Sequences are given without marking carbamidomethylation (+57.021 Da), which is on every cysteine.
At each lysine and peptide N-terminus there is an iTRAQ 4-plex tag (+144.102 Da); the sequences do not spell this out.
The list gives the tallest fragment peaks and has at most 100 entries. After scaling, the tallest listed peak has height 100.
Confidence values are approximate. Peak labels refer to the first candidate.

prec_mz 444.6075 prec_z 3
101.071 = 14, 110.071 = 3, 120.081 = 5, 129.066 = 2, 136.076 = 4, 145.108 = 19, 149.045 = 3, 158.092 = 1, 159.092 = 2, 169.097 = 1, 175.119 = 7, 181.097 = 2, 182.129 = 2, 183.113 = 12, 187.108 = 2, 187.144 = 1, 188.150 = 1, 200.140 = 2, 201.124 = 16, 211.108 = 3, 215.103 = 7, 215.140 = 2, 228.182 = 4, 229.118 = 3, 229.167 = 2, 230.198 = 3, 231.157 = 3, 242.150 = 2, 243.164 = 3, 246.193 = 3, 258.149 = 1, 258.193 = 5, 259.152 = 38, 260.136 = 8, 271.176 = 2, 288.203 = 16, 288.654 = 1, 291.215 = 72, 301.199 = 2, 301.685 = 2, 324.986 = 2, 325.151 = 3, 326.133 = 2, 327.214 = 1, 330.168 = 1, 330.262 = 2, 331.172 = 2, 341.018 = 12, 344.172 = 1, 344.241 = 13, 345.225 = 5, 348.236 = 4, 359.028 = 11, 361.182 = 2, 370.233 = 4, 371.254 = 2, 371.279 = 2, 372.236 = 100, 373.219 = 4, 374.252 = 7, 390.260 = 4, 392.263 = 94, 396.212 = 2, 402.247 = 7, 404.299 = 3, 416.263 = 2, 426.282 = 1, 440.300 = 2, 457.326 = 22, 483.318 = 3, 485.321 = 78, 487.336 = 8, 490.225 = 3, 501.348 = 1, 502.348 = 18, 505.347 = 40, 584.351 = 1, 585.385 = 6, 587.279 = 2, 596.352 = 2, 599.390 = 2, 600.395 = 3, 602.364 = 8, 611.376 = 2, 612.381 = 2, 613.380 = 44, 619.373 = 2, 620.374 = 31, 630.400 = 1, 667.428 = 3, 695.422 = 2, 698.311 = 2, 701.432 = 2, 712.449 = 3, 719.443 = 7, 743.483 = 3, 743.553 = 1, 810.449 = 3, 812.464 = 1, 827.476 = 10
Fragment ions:
* 291.215 = y1 +K
* 392.263 = y2 +T
* 505.347 = y3 +L
* 620.374 = y4 +D
* 719.443 = y5 +V
* 259.152 = b1 +N
* 372.236 = b2 +L
* 485.321 = b3 +L
* 613.380 = b4 +Q
* 712.449 = b5 +V
* 827.476 = b6 +D
* 374.252 = y2-H2O
* 487.336 = y3-H2O
* 602.364 = y4-H2O
* 301.685 = y4-H2O^2+
* 701.432 = y5-H2O
* 596.352 = b4-NH3
* 695.422 = b5-NH3
* 810.449 = b6-NH3
* 231.157 = a1
* 344.241 = a2
* 457.326 = a3
* 585.385 = a4
* 187.108 = internal VD-CO
* 187.144 = internal LT-CO
* 201.124 = internal DL-CO
* 215.103 = internal VD
* 215.140 = internal LT
* 229.118 = internal DL
* 242.150 = internal LQ
* 330.168 = internal DLT
* 101.071 = immonium Q
* 145.108 = tag ion
Best hit: NLLQVDLTK
How sure: 99%
Modified residues: only the fixed ones | Formula: C54[13C]6H106N14[15N]2O17 | Calculated mass: 1330.8064 Da | Bonds covered: 8 of 8 | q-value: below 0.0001 | Observed mass: 1330.801 Da

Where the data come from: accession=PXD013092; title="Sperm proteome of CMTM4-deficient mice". The sample material stems from Mus musculus. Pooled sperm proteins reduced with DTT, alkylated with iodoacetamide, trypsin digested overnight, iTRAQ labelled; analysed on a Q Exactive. Conditions of this sample: material: sperm; itraq mix: Cmtm4 knockout and wild type. The digestion used trypsin. Data were collected on Q Exactive.